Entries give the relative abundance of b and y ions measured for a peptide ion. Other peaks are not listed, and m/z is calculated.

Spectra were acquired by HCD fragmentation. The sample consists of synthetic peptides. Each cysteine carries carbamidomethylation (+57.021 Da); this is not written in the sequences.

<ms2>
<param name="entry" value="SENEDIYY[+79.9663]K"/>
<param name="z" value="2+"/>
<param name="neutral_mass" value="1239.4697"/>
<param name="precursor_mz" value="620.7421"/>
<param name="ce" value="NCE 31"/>
<mz>147.11 217.08 331.12 390.14 460.17 512.70 553.21 575.19 666.29 688.28 781.32 910.36 1024.40</mz>
<intensity>12 56 11 62 6 2 100 6 46 1 55 20 55</intensity>
<ion>"y1" "b2" "b3" "y2" "b4" "y7²⁺" "y3" "b5" "y4" "b6" "y5" "y6" "y7"</ion>
</ms2>

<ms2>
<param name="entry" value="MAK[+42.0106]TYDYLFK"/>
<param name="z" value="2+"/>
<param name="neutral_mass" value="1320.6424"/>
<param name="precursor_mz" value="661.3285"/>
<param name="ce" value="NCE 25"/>
<mz>147.11 203.08 294.18 373.19 407.27 474.24 475.24 560.29 570.33 595.81 685.36 752.33 848.42 915.39 949.47 1028.48 1119.57 1175.54 1190.61</mz>
<intensity>10 22 19 77 7 13 1 88 14 32 12 4 40 2 100 3 38 2 17</intensity>
<ion>"y1" "b2" "y2" "b3" "y3" "b4" "y7²⁺" "y8²⁺" "y4" "y9²⁺" "y5" "b6" "y6" "b7" "y7" "b8" "y8" "b9" "y9"</ion>
</ms2>

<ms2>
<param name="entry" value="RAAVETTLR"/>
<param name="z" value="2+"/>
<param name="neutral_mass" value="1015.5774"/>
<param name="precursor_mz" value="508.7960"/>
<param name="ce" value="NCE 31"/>
<mz>175.12 288.20 398.25 490.30 527.29 619.34 628.34 718.41 729.39 789.45 842.47 860.48</mz>
<intensity>100 5 11 44 51 16 21 14 54 42 54 79</intensity>
<ion>"y1" "y2" "b4" "y4" "b5" "y5" "b6" "y6" "b7" "y7" "b8" "y8"</ion>
</ms2>

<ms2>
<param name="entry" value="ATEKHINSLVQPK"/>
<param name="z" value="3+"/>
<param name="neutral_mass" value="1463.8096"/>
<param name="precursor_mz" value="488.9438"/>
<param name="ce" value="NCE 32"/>
<mz>147.11 173.09 244.17 284.15 340.69 372.22 397.71 430.23 441.23 471.29 497.77 518.30 547.30 567.29 582.35 584.38 646.87 671.41 680.37 697.39 785.45 794.42 881.45 898.54 994.53 1035.59 1093.60</mz>
<intensity>9 19 100 4 1 12 14 3 13 28 11 37 7 17 23 15 29 37 6 30 38 4 4 16 4 9 3</intensity>
<ion>"y1" "b2" "y2" "b5²⁺" "b6²⁺" "y3" "b7²⁺" "b4" "b8²⁺" "y4" "b9²⁺" "y9²⁺" "b10²⁺" "b5" "y10²⁺" "y5" "y11²⁺" "y6" "b6" "y12²⁺" "y7" "b7" "b8" "y8" "b9" "y9" "b10"</ion>
</ms2>

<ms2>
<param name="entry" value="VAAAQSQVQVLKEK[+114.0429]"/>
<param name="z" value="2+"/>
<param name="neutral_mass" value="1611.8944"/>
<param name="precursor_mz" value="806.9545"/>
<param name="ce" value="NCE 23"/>
<mz>171.11 242.15 261.16 313.19 390.20 441.25 518.29 528.28 631.38 650.86 656.34 676.88 686.38 721.90 730.45 755.40 757.42 858.50 883.46 957.57 982.53 1085.63 1095.62 1172.66 1223.71 1300.72 1352.75 1371.76</mz>
<intensity>11 23 47 19 46 33 100 8 73 14 26 3 42 62 39 43 13 67 31 48 53 23 50 73 13 26 35 6</intensity>
<ion>"b2" "b3" "y1" "b4" "y2" "b5" "y3" "b6" "y4" "y10²⁺" "b7" "b13²⁺" "y11²⁺" "y12²⁺" "y5" "b8" "y13²⁺" "y6" "b9" "y7" "b10" "y8" "b11" "y9" "b12" "y10" "b13" "y11"</ion>
</ms2>

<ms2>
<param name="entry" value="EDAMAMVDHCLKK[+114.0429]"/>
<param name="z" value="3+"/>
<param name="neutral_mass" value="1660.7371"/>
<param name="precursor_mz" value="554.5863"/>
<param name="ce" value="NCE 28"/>
<mz>245.08 261.16 316.11 389.25 400.22 457.73 502.33 507.26 572.78 608.30 662.37 673.82 709.34 766.85 799.42 914.45 1013.52</mz>
<intensity>8 11 5 5 5 6 2 17 39 100 5 30 21 6 4 6 3</intensity>
<ion>"b2" "y1" "b3" "y2" "y5²⁺" "y6²⁺" "y3" "y7²⁺" "y8²⁺" "y9²⁺" "y4" "y10²⁺" "y11²⁺" "y12²⁺" "y5" "y6" "y7"</ion>
</ms2>

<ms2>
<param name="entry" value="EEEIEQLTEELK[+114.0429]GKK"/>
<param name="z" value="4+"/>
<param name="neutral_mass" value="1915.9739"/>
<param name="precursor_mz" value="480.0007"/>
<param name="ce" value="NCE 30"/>
<mz>147.11 259.09 275.21 332.23 349.53 388.14 408.75 501.22 523.80 574.37 580.34 630.26 644.37 687.45 708.89 758.32 816.49 945.54 1046.58</mz>
<intensity>17 12 3 11 4 27 8 14 100 10 55 10 16 10 5 10 14 9 7</intensity>
<ion>"y1" "b2" "y2" "y3" "y8³⁺" "b3" "y6²⁺" "b4" "y8²⁺" "y4" "y9²⁺" "b5" "y10²⁺" "y5" "y11²⁺" "b6" "y6" "y7" "y8"</ion>
</ms2>

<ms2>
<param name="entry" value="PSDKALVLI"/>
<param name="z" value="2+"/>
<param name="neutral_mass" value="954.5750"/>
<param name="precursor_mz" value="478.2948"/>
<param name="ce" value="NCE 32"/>
<mz>132.10 185.09 245.19 300.12 306.67 356.21 412.75 428.21 499.25 612.34 711.40 824.49 858.53</mz>
<intensity>56 11 67 13 15 18 6 39 30 68 100 25 8</intensity>
<ion>"y1" "b2" "y2" "b3" "b6²⁺" "b7²⁺" "b8²⁺" "b4" "b5" "b6" "b7" "b8" "y8"</ion>
</ms2>

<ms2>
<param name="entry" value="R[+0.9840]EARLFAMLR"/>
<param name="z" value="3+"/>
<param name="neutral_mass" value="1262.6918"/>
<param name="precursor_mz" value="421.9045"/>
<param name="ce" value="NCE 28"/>
<mz>175.12 210.13 245.64 288.20 419.24 453.77 489.29 490.28 545.30 553.81 637.35 750.43</mz>
<intensity>14 2 1 15 32 8 100 60 10 63 13 4</intensity>
<ion>"y1" "y3²⁺" "y4²⁺" "y2" "y3" "y7²⁺" "y8²⁺" "y4" "b9²⁺" "y9²⁺" "y5" "y6"</ion>
</ms2>

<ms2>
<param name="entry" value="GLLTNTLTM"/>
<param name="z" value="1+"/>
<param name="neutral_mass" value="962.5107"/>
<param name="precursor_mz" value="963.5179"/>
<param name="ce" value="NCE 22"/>
<mz>284.20 579.28 600.34 680.33 713.42 793.41 814.47</mz>
<intensity>9 23 43 47 100 27 58</intensity>
<ion>"b3" "y5" "b6" "y6" "b7" "y7" "b8"</ion>
</ms2>

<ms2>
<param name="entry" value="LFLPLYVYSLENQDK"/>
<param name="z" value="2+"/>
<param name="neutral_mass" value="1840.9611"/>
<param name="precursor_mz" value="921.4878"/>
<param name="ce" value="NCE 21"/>
<mz>147.11 261.16 262.14 374.24 390.20 471.30 504.24 584.38 633.28 734.87 746.37 747.44 791.41 833.40 846.51 996.46 1009.58 1095.53 1258.59 1371.68 1468.73 1581.82</mz>
<intensity>1 74 1 30 1 4 8 6 6 100 5 9 35 12 8 20 3 13 11 2 40 3</intensity>
<ion>"y1" "b2" "y2" "b3" "y3" "b4" "y4" "b5" "y5" "y12²⁺" "y6" "b6" "y13²⁺" "y7" "b7" "y8" "b8" "y9" "y10" "y11" "y12" "y13"</ion>
</ms2>

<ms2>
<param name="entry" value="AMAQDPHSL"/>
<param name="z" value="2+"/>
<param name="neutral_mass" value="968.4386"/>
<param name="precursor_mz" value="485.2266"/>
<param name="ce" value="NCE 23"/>
<mz>203.08 219.13 274.12 348.67 356.19 384.19 402.18 449.71 453.25 517.21 568.27 696.33 751.32 767.37 898.41</mz>
<intensity>41 2 11 2 5 18 4 16 38 9 16 22 2 100 3</intensity>
<ion>"b2" "y2" "b3" "y6²⁺" "y3" "y7²⁺" "b4" "y8²⁺" "y4" "b5" "y5" "y6" "b7" "y7" "y8"</ion>
</ms2>